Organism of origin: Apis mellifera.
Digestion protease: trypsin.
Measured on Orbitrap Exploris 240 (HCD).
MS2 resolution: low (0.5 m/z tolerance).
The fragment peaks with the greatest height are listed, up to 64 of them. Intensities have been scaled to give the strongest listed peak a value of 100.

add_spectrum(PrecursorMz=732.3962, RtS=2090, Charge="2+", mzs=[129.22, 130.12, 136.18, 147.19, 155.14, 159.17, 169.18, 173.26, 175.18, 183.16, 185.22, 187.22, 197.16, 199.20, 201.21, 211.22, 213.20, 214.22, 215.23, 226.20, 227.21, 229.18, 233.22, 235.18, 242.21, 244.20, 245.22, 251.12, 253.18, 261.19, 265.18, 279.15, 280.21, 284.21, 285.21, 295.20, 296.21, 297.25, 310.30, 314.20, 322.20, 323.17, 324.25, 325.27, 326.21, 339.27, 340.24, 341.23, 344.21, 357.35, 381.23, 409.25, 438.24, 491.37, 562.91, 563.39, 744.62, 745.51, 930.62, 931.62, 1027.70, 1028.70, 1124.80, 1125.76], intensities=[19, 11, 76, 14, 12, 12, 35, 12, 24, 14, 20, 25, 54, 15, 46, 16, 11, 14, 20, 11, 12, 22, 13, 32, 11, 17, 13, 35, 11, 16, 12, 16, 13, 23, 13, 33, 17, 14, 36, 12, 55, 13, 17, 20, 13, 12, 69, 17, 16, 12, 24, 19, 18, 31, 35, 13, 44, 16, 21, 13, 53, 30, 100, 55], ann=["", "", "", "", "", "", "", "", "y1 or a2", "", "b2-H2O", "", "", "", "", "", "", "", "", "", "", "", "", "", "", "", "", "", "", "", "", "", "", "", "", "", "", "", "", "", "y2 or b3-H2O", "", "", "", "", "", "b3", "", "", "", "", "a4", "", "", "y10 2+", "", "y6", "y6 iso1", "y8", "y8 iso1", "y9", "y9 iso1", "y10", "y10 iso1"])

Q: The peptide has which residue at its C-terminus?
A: R, that is, arginine.

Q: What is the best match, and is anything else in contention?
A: AMHPPGEPIIVFR
ID confidence: 0.99

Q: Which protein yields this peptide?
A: Endoplasmic reticulum resident protein 44 isoform X1 (552191, A0A7M7RAP6), residues 220 to 232.

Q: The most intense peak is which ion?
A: That's y10 at m/z 1124.80, in other words the last 10 residues (PPGEPIIVFR), charge 1+.

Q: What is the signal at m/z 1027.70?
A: The peak at m/z 1027.70 is assigned to y9, which represents the last 9 residues (PGEPIIVFR), charge 1+.

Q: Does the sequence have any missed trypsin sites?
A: None were missed.